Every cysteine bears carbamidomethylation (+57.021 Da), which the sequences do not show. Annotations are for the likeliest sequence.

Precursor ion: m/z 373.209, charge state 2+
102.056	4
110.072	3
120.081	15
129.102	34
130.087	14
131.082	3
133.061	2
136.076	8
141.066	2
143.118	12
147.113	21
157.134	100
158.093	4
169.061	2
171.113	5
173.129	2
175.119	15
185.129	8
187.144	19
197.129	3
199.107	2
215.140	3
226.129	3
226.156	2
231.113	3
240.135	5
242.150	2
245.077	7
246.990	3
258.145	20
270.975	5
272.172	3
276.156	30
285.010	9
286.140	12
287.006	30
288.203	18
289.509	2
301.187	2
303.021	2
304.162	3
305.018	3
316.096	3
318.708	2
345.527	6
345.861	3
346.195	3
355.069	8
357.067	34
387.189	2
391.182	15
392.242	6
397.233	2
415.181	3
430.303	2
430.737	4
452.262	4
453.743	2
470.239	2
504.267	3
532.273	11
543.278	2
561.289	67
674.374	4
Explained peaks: 147.113 [y1 +K]; 276.156 [y2 +E]; 391.182 [y3 +D]; 504.267 [y4 +L]; 561.289 [y5 +G]; 674.374 [y6 +I]; 185.129 [b2 +AI]; 242.150 [b3 +G]; 129.102 [y1-H2O]; 130.087 [y1-NH3]; 258.145 [y2-H2O]; 543.278 [y5-H2O]; 157.134 [a2]; 143.118 [int(IG-CO)]; 171.113 [int(IG)]; 245.077 [int(DE)]; 286.140 [int(GLD)]; 415.181 [int(GLDE)]; 102.056 [E immonium]
Hits:
- AIGLDEK	very high, 99%
Molecular formula: C32H56N8O12 | Monoisotopic mass: 744.4018 Da | Residues whose order the peaks leave open: none

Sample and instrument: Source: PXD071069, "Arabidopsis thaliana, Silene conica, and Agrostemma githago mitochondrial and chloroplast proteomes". The study asks how loss of mitochondrial tRNA and ribosomal protein genes has reshaped the mitochondrial translation machinery, by comparing proteomes of purified mitochondria, purified chloroplasts and total leaf tissue across flowering plants with different mitochondrial gene content. Two biological replicates were taken per species and sample type. This subset holds the Arabidopsis thaliana purified chloroplast replicates. Recorded for this sample: organism: Arabidopsis thaliana; strain: Col-0; material: purified chloroplasts from rosette leaves; time: about 9 weeks after sowing; medium: potting mix, short day (10 h light); extract: PreOmics iST lysis, S-trap tryptic digest. Protein digestion was performed with trypsin. Mass spectrometer Q Exactive HF, fragmentation HCD.